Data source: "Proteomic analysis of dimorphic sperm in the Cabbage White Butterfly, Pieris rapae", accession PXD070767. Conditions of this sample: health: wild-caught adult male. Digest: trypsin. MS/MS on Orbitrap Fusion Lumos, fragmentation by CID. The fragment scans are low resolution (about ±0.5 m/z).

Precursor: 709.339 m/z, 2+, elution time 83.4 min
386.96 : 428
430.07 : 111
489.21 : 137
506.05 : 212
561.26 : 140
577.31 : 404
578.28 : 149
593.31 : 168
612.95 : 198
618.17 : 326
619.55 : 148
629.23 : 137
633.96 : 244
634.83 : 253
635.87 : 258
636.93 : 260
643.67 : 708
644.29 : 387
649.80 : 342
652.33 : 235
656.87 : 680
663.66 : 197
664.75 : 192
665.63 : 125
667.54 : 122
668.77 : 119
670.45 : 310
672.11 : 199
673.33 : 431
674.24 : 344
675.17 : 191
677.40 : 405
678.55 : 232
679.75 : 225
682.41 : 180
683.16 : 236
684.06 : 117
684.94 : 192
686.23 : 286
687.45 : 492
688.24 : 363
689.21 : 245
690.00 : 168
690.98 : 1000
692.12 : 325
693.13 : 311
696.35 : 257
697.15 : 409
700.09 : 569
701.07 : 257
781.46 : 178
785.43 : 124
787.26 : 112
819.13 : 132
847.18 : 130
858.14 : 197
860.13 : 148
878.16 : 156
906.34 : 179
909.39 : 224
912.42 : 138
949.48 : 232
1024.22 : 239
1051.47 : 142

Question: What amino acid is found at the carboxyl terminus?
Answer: That is leucine or isoleucine (L/I).

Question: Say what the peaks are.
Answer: 1051.47 (y9) | 577.31 (b5) | 781.46 (b7) | 909.39 (b8) | 700.09 (parent-H2O^2+) | 578.28 (b5 iso1)

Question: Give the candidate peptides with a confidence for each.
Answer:
#1 TQHPLGFQDFDI, confident

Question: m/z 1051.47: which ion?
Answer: The signal at m/z 1051.47 is annotated y9: the last 9 residues (PLGFQDFDI), charge 1+.

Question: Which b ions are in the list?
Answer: b5, b7 and b8.

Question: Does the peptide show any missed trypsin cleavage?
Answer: Count: 0.